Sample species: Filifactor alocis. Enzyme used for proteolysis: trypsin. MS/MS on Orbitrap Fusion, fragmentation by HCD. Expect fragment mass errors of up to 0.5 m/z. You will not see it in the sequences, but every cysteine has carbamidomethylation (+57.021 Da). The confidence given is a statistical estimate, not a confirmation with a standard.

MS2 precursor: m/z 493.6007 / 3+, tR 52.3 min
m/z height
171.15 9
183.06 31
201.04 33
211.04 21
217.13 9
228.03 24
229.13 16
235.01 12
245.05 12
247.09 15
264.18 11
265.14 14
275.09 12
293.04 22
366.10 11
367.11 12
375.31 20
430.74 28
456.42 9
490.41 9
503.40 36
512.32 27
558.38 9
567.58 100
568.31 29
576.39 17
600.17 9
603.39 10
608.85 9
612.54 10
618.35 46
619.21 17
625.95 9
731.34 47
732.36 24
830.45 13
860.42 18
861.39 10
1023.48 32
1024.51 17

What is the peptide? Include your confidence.
1) EVVQYEIDSIRK [0.99]

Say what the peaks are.
503.40 y4+, 618.35 y5+, 731.34 y6+, 860.42 y7+, 430.74 y7++, 1023.48 y8+, 512.32 y8++, 576.39 y9++, 625.95 y10++, 211.04 b2-H2O+, 201.04 a2+, 732.36 y6+ M+1, 1024.51 y8+ M+1